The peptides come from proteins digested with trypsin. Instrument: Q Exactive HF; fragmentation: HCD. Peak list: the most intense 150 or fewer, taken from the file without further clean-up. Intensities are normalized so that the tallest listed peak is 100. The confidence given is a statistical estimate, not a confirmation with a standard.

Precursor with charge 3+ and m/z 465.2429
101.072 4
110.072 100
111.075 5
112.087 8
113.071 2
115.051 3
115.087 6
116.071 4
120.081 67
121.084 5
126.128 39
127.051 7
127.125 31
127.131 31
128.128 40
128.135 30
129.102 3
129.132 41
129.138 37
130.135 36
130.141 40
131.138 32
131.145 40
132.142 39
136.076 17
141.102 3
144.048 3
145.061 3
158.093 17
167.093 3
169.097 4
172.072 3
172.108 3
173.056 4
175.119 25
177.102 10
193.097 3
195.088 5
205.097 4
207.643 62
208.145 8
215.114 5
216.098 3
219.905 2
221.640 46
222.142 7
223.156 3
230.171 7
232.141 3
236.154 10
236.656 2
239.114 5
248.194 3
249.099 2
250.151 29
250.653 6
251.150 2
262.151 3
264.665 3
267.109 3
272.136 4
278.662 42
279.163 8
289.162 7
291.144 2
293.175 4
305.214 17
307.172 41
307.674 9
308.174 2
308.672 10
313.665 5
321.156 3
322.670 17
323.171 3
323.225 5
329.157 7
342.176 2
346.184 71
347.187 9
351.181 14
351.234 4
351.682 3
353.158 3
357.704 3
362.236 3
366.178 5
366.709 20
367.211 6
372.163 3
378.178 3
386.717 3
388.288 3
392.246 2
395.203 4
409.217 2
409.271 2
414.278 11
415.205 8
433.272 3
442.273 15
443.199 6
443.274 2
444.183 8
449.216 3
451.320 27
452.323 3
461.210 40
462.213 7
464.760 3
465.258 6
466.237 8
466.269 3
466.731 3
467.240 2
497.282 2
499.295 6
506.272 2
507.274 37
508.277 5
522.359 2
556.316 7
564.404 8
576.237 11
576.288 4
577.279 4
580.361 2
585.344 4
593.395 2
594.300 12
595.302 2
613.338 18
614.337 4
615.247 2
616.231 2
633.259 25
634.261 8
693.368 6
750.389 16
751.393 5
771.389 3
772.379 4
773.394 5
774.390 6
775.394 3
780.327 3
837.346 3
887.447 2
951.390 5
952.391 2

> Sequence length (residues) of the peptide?
Number of residues: 10.

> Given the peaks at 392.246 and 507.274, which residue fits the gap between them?
Here the gap is 115.028, a match for aspartate (D) with its residue mass of 115.027.

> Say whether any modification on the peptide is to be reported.
Yes, this peptide carries a TMTpro tag on the N-terminus.

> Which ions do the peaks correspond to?
175.12 y1 +R, 395.20 y3 +GY, 594.30 y5 +QA, 693.37 y6 +V, 750.39 y7 +G, 887.45 y8 +H, 392.25 b1 +[+304.2071]-S, 507.27 b2 +D, 322.67 b3++ +H, 351.18 b4++ +G, 158.09 y1-NH3, 321.16 y2-NH3, 378.18 y3-NH3, 449.22 y4-NH3, 577.28 y5-NH3, 313.67 b3-H2O++, 342.18 b4-H2O++, 101.07 Imm-Q, 110.07 Imm-H, 112.09 Imm-R-NH3, 136.08 Imm-Y, 305.21 whole tag, 126.13 reporter ion, 127.13 reporter ion, 127.13 reporter ion, 128.13 reporter ion, 128.14 reporter ion, 129.13 reporter ion, 129.14 reporter ion, 130.14 reporter ion, 130.14 reporter ion, 131.14 reporter ion, 131.15 reporter ion, 132.14 reporter ion, 111.08 Imm-H iso1, 323.17 b3++ iso1, 351.68 b4++ iso1, 508.28 b2 iso1, 595.30 y5 iso1, 751.39 y7 iso1

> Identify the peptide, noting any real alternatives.
[+304.2071]-SDHGVQAGYR
Est. probability: 99%

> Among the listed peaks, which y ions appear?
y1, y3, y5, y6, y7 and y8.

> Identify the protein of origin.
PB1 domain-containing protein (AN1_LOCUS7164, A0A654EQW2), residues 387 to 396 (shared; other genes: 5).

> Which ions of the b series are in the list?
b1, b2, b3 and b4.